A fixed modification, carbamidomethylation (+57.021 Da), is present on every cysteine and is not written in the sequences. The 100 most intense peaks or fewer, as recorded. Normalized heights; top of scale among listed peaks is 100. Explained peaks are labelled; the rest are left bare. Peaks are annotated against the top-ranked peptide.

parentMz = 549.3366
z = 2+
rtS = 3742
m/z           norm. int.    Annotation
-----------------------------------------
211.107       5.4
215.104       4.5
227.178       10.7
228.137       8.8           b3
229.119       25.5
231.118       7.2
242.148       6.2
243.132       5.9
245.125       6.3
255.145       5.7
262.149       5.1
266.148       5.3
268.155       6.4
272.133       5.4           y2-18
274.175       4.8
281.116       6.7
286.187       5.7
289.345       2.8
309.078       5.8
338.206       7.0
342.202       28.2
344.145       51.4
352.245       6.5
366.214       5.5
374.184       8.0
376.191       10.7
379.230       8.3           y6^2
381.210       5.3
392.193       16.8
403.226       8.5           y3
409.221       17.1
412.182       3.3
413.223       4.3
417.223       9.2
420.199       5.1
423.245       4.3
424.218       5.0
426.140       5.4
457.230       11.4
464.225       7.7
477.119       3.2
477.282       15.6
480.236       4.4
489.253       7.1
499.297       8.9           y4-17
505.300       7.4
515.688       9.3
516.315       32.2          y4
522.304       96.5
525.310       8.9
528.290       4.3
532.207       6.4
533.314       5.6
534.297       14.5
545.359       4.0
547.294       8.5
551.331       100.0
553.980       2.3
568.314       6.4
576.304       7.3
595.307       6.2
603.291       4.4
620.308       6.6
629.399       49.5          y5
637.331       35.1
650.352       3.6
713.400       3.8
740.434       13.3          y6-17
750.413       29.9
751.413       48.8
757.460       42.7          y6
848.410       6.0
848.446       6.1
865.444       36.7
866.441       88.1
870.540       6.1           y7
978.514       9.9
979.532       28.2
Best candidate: GGILQLLIDR 99%
Chemical formula: C49H88N14O14
Calculated monoisotopic mass: 1096.6604 Da
Intensity explained: 16%
Cleavages seen: 5 of 9
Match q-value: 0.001
Order taken from the database: G1-I3, I8-R10

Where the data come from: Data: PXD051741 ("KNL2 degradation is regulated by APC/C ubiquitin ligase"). The sample comes from Arabidopsis thaliana. Recorded for this sample: extract: IgG bead affinity purification, in-gel tryptic digest. Digestion: trypsin. The instrument was maXis.